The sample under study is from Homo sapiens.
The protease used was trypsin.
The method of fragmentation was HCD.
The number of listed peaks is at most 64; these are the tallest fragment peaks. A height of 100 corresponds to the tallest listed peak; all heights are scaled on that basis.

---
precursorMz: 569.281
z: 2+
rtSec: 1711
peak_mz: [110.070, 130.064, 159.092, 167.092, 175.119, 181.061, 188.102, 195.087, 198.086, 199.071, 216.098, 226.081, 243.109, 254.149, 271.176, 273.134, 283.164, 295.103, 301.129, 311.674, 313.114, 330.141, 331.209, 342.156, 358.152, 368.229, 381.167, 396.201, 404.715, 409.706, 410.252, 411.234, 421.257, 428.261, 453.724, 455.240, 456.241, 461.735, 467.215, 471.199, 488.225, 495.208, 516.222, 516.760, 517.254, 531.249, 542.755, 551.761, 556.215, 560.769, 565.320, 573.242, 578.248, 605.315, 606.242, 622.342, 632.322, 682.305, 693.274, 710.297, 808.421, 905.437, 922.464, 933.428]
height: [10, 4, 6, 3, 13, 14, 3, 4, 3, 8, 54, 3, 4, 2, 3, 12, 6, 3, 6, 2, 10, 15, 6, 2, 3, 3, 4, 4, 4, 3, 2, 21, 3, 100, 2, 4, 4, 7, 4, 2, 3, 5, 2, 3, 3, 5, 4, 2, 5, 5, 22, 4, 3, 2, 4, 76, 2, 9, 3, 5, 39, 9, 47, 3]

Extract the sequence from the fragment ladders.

The neutral mass of the precursor (m/z 569.281, 2+) is 1136.547 Da.

Stepping through the y ions from the C-terminus, beginning from water plus a proton (19.018):
y1 175.119: +156.101 = R
y ion 331.209: +156.090 = a gap that could be R, or G + V
y ion 428.261: +97.052 = P
y ion 565.320: +137.059 = H
y ion 622.342: +57.022 = G
y ion 808.421: +186.079 = W
y ion 922.464: +114.043 = N
Delta mass, final y ion to intact peptide (MH+): 215.09 = a gap that could be N + T, or Q + S

b ladder as read from the N-terminus, with a proton (1.007) as the base:
b2 216.098: +215.091 = a gap that could be N + T, or Q + S
b3 330.141: +114.043 = N
b4 516.222: +186.081 = W
b5 573.242: +57.020 = G
b6 710.297: +137.055 = H

Sequence with mass gaps: [215.091 Da]NWGHP[156.090 Da]R.

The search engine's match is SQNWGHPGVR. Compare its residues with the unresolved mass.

The gap of 215.091 is SQ, calculated 215.091.
The gap of 156.090 is GV, calculated 156.090.
Its calculated mass is 1136.548 Da, and the precursor gives 1136.547.

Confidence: 0.99
Fragment matches:
m/z 110.07: immonium H
m/z 159.09: immonium W
m/z 167.09: int GH-CO
m/z 175.12: y1
m/z 188.10: a2
m/z 195.09: int GH
m/z 198.09: b2-H2O
m/z 199.07: b2-NH3
m/z 216.10: b2
m/z 243.11: int QN
m/z 254.15: int PGV
m/z 273.13: int NW-CO
m/z 283.16: y5++
m/z 301.13: int NW
m/z 311.67: y6++
m/z 313.11: b3-NH3
m/z 330.14: b3
m/z 331.21: y3
m/z 358.15: int NWG
m/z 381.17: int WGH
m/z 396.20: y7-NH3++
m/z 404.72: y7++
m/z 410.25: y4-H2O
m/z 411.23: y4-NH3
m/z 428.26: y4
m/z 461.74: y8++
m/z 488.23: a4
m/z 495.21: int NWGH
m/z 516.22: b4
m/z 517.25: y9-NH3++
m/z 556.22: b5-NH3
m/z 560.77: precursor-NH3++
m/z 565.32: y5
m/z 573.24: b5
m/z 605.32: y6-NH3
m/z 622.34: y6
m/z 682.31: a6
m/z 693.27: b6-NH3
m/z 710.30: b6
m/z 808.42: y7
m/z 905.44: y8-NH3
m/z 922.46: y8